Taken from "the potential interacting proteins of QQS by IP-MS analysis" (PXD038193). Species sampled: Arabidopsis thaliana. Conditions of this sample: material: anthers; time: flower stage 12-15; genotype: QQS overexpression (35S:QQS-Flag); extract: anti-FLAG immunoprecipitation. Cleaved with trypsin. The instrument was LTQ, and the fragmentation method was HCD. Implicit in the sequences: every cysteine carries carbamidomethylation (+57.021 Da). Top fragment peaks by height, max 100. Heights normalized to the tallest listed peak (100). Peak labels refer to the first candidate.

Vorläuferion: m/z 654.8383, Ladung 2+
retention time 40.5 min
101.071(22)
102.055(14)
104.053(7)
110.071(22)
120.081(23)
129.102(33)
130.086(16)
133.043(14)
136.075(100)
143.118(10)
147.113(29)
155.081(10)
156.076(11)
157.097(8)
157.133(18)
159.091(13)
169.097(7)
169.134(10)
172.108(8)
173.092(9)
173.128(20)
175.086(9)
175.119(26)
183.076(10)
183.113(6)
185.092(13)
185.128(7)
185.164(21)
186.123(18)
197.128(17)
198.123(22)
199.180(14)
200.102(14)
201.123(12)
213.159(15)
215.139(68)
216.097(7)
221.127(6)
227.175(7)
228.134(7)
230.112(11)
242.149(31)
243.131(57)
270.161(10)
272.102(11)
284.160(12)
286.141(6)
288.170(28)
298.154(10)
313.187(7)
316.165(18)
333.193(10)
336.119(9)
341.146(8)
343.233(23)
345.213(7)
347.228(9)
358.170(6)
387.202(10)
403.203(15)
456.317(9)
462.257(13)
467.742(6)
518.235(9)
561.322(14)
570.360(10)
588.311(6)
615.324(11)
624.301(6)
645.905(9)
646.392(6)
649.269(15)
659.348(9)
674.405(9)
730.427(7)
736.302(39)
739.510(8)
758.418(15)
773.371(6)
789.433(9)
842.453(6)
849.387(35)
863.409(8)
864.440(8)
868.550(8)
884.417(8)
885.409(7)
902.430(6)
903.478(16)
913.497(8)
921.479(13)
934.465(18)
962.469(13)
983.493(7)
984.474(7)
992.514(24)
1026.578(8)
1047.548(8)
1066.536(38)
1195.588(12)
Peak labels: {"147.113": "y1 +K", "347.228": "y3 +SI", "462.257": "y4 +D", "561.322": "y5 +V", "674.405": "y6 +L", "789.433": "y7 +D", "903.478": "y8 +N", "1066.536": "y9 +Y", "1195.588": "y10 +E", "243.131": "b2 +IE", "129.102": "y1-H2O", "130.086": "y1-NH3", "215.139": "a2", "102.055": "Imm-E", "136.075": "Imm-Y"}
ID: IEYNDLVDSIK - 99%
Mods: none; Formula: C58H93N13O21; Matched intensity: 30%; Bond coverage: 9 of 10; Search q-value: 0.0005; Order not shown by the fragments: S9-I10
Probable co-eluting peptide: QALQEAVILPVK/2 at m/z 654.90, with b2 200.102, b3 313.187, y3 343.233, y4 456.317, y7 739.510, y8 868.550